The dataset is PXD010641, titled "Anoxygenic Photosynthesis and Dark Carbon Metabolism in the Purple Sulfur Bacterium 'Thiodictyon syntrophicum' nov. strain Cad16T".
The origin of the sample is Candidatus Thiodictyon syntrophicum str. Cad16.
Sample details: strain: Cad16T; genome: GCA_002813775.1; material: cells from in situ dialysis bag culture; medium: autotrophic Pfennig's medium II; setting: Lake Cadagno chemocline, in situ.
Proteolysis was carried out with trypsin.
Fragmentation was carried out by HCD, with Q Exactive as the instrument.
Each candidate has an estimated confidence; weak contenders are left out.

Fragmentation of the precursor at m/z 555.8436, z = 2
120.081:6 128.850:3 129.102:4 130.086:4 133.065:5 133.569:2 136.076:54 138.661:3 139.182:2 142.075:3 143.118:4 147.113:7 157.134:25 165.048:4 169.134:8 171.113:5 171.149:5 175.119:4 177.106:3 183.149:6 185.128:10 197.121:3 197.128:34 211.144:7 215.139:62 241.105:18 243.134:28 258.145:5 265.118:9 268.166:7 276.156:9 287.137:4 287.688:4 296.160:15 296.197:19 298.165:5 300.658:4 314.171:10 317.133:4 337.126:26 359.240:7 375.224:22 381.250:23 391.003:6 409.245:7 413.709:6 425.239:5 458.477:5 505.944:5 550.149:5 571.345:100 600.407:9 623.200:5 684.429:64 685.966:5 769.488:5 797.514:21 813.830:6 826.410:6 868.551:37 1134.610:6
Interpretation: ELAILPVVEK
Est. probability: 0.99
Chemical formula: C52H91N11O15 | Calculated monoisotopic mass: 1109.6696 Da | Precursor error: +2.7 ppm | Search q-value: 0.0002 | Taxon: Candidatus Thiodictyon
Ions assigned: 129.102 [y1-H2O] | 130.086 [y1-NH3] | 147.113 [y1] | 157.134 [int LA-CO] | 169.134 [int PV-CO] | 183.149 [int LP-CO] | 185.128 [int LA] | 197.128 [int PV] | 211.144 [int LP] | 215.139 [a2] | 243.134 [b2] | 258.145 [y2-H2O] | 276.156 [y2] | 296.160 [b3-H2O] | 296.197 [int PVV] | 314.171 [b3] | 375.224 [y3] | 409.245 [b4-H2O] | 425.239 [int PVVE] | 571.345 [y5] | 684.429 [y6] | 797.514 [y7] | 868.551 [y8]